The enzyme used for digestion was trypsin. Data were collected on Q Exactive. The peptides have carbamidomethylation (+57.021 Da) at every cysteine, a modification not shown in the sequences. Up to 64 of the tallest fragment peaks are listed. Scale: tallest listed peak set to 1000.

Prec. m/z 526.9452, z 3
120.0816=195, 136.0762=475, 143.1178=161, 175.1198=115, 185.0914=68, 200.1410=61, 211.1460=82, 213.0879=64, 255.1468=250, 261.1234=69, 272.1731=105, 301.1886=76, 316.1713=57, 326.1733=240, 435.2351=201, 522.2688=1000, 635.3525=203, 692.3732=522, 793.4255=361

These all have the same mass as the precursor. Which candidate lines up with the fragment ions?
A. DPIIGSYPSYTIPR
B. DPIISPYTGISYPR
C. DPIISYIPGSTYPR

B (DPIISPYTGISYPR).

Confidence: 99%
Ions assigned: 175.1198 -> y1, 272.1731 -> y2, 435.2351 -> y3, 522.2688 -> y4, 635.3525 -> y5, 692.3732 -> y6, 793.4255 -> y7, 213.0879 -> b2, 326.1733 -> b3, 255.1468 -> y2-NH3, 185.0914 -> a2, 211.1460 -> PI internal, 261.1234 -> PY internal, 136.0762 -> immonium Y